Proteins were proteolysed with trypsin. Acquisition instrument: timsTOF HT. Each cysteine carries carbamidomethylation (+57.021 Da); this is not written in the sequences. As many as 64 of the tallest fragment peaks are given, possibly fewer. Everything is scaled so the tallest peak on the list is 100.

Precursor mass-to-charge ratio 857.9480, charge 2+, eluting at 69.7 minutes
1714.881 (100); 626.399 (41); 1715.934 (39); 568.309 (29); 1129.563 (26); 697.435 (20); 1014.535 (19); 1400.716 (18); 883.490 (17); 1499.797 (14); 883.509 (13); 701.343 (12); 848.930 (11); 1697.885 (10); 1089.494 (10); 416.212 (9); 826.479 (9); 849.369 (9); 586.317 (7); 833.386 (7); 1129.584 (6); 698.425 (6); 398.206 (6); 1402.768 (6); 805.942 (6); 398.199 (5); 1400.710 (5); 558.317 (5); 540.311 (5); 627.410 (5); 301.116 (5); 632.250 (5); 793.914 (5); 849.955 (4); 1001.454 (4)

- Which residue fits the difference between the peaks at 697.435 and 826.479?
  With a residue mass of 129.043, glutamate (E) matches the gap of 129.044.

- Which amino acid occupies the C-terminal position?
  Arginine [R].

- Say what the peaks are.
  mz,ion
626.399,y6
697.435,y7 +A
826.479,y8 +E
883.509,y9 +G
1014.535,y10 +M
1129.563,y11 +D
1400.716,y14 +TGI
1499.797,y15 +V
793.914,y16²⁺ +S
416.212,b5
586.317,b7 +GI
701.343,b8 +D
1089.494,b12
398.206,b5-H2O
568.309,b7-H2O
848.930,parent-H2O²⁺
1714.881,parent

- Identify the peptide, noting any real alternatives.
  {"GASVTGIDMGEAPLAVAR": "99%"}

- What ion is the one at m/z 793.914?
  m/z: 793.914 | Ion: y16²⁺ | Description: the last 16 residues (SVTGIDMGEAPLAVAR), charge 2+

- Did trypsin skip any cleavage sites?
  No missed sites.